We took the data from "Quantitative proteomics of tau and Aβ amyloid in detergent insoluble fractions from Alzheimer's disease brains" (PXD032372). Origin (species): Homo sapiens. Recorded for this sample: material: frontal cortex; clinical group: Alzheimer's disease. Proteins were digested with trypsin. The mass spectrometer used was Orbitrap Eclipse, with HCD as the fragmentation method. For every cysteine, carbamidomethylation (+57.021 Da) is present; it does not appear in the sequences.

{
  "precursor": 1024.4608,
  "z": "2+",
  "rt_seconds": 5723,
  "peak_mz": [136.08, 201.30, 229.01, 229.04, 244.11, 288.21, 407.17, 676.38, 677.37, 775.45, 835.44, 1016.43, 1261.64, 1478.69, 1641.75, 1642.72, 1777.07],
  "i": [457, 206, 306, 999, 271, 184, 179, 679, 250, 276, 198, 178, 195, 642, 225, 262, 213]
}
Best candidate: WGYYGCDEELVGPLYAR
Certainty: 90%
PTMs: only the fixed ones; Monoisotopic mass: 2046.9146 Da; Precursor error: -3.7 ppm; Explained intensity: 51%; Cleavages seen: 6 of 16; Taxon: Homo sapiens; Cleavage: one end was not made by the enzyme
Annotated peaks: imm. Y (136.08) | b2 (244.11) | b3 (407.17) | y6 (676.38) | y7 (775.45) | y11 (1261.64) | y13 (1478.69) | y14 (1641.75)